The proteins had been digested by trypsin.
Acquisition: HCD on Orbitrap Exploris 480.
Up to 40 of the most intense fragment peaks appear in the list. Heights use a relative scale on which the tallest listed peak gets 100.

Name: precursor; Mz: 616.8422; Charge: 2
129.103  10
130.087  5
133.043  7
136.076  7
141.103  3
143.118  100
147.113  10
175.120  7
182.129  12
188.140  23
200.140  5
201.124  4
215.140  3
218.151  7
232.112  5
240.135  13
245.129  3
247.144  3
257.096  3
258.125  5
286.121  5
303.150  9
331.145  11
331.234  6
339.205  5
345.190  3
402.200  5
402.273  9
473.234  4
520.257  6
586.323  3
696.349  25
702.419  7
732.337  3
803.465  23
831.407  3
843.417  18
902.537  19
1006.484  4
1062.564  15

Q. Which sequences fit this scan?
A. [+57.0215]-LC[+57.0215]VTSNVALAK
Reliability: 0.85
Alternative assignments: none

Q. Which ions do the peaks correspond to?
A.
129.103: y1-H2O+
130.087: y1-NH3+
133.043: imm C(cam)
143.118: a1+
147.113: y1+
200.140: y2-H2O+
201.124: y2-NH3+
218.151: y2+
303.150: a2+
331.145: b2+
331.234: y3+
402.200: VTSN internal
402.273: y4+
702.419: y7+
732.337: b6+
803.465: y8+
831.407: b7+
902.537: y9+
1062.564: y10+

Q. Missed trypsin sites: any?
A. Zero missed sites.

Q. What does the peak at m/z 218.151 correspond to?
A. The annotation at m/z 218.151 is y2+, which stands for the last 2 residues (AK), charge 1+.

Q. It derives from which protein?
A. Transferrin (692564, O97158), residues 373 to 383.